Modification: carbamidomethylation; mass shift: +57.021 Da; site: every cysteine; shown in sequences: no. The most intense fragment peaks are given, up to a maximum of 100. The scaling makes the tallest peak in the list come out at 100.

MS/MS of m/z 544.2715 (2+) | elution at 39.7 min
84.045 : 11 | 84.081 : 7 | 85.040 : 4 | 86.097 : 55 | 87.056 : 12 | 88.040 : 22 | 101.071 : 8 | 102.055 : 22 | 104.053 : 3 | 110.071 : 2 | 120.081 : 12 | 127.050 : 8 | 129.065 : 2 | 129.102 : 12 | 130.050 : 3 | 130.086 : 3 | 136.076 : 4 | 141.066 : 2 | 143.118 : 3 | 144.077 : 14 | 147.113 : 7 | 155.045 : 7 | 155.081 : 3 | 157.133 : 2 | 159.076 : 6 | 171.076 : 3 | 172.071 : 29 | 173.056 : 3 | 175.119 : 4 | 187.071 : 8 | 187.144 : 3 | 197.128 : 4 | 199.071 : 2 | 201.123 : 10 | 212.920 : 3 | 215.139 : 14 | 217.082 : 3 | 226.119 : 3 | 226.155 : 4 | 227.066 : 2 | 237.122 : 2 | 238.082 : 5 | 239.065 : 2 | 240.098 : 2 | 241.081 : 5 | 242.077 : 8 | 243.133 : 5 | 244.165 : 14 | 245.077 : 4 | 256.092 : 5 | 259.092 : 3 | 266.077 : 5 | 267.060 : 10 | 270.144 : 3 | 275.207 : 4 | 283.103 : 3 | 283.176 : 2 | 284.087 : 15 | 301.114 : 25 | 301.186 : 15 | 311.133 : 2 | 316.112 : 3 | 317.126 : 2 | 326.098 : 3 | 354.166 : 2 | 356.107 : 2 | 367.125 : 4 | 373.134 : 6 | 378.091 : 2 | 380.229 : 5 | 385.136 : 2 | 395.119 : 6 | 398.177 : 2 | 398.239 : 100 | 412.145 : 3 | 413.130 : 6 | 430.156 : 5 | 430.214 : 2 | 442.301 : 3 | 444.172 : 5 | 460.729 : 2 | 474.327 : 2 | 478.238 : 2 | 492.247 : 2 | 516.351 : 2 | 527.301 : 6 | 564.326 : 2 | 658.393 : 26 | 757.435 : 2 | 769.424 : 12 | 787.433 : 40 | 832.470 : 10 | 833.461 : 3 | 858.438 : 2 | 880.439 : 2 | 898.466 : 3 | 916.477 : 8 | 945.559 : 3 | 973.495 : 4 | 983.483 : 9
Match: NGEEIFPGPK 0.90
PTMs: none | Formula: C49H74N12O16 | Theoretical neutral mass: 1086.5346 Da | From protein: Myosin-binding protein C, slow-type (Mybpc1, A0A571BEN1) | Position in protein: 364-373 | Species: Mus musculus
Interpreted peaks:
84.045,imm E-H2O
84.081,imm K-NH3
86.097,imm L/I
87.056,a1
102.055,imm E
120.081,imm F
129.102,y1-H2O
130.086,y1-NH3
144.077,a2
147.113,y1
155.045,b2-NH3
155.081,int(PG)
159.076,int(GE-CO)
172.071,b2
187.071,int(GE)
215.139,int(EI-CO)
226.155,y2-H2O
241.081,int(EE-H2O)
243.133,int(EI)
244.165,y2
259.092,int(EE)
283.103,b3-H2O
283.176,y3-H2O
284.087,b3-NH3
301.114,b3
301.186,y3
316.112,int(GEE)
380.229,y4-H2O
398.239,y4
412.145,b4-H2O
413.130,b4-NH3
430.156,b4
658.393,y6
769.424,y7-H2O
787.433,y7
898.466,y8-H2O
916.477,y8
973.495,y9

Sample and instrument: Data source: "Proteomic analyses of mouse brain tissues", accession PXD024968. Sample organism: Mus musculus. Digestion was done with trypsin. Spectra from Q Exactive HF, fragmentation method HCD.